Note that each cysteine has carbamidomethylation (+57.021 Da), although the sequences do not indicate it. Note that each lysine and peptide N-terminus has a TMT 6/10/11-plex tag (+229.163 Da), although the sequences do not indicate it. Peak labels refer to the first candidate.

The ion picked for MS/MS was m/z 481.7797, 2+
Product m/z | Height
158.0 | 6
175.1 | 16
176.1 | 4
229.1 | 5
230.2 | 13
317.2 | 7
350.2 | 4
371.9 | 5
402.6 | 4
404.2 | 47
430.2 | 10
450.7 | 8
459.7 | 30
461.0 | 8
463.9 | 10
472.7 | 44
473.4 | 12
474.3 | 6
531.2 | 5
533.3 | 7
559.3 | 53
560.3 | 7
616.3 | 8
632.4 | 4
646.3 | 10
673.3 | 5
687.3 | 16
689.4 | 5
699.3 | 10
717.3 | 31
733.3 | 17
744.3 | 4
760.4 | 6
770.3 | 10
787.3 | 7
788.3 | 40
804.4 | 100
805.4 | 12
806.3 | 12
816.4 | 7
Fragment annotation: 559.3 b3, 404.2 y4, 472.7 precursor-H2O^2+, 788.3 b6, 717.3 b5, 175.1 y1, 699.3 b5-H2O, 646.3 y6, 430.2 b2, 770.3 b6-H2O, 616.3 b4, 560.3 b3 M+1, 533.3 y5, 317.2 b1, 158.0 y1-NH3, 760.4 a6, 229.1 y2-NH3, 689.4 a5
Candidates, best first:
1. SIEGTAR [99%]
Modifications: only the fixed ones; Cleavages seen: 6 of 6; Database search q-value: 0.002; Protein match: Large ribosomal subunit protein uL11 (rplK, P0A7J9); Residues: 128-134; Organism: Escherichia coli; Order taken from the database: none

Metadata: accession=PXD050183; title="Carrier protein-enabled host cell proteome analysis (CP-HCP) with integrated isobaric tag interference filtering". Biological source: Escherichia coli. Sample conditions: strain: DH5-alpha; material: cell lysate digest; medium: LB broth. The digestion used trypsin. Fragmentation was carried out by CID, with Orbitrap Fusion as the instrument. Fragment masses are of low resolution, good to about 0.5 m/z.